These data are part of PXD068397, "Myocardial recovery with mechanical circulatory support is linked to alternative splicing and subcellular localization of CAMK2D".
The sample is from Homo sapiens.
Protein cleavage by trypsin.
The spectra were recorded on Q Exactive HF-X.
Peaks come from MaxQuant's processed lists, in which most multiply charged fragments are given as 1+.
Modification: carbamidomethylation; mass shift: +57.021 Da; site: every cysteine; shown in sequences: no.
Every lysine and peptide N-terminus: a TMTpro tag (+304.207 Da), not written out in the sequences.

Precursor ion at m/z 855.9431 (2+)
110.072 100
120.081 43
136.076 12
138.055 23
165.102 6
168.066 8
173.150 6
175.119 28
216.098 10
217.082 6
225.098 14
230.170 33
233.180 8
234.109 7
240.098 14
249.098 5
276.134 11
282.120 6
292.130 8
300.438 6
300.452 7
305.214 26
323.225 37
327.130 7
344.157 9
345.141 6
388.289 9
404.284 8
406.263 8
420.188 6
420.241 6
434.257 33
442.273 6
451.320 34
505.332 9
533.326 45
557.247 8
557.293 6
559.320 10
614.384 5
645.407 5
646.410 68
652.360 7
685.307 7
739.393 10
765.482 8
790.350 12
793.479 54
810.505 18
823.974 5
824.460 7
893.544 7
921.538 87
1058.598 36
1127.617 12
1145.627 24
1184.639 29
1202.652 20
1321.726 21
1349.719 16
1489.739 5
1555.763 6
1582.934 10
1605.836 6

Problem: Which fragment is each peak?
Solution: 110.072 imm(H); 921.538 b(5); 646.410 b(3); 793.479 b(4); 533.326 b(2); 120.081 imm(F); 1058.598 b(6); 434.257 b(1); 1184.639 b(8)-18; 305.214 tag ion; 1145.627 b(7); 1321.726 a(9); 1202.652 b(8); 1349.719 b(9); 225.098 internal HS; 790.350 y(7); 1127.617 b(7)-18; 276.134 internal FQ; 216.098 y(2)-18; 739.393 b(10)^2; 505.332 a(2); 344.157 y(3)-18; 292.130 internal SGF; 765.482 a(4); 406.263 a(1); 893.544 a(5); 234.109 y(2); 1605.836 b(11); 345.141 y(3)-17; 282.120 internal HSG; 420.188 internal SGFQ; 217.082 y(2)-17

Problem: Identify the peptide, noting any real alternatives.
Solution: EVLFQHSGFQQS - 0.99

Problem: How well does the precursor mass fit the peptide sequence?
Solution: Computed m/z 855.9422, giving +1.1 ppm error.

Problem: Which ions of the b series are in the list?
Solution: b1, b2, b3, b4, b5, b6, b7, b8, b9, b10 and b11.

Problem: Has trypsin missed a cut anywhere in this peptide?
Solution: None.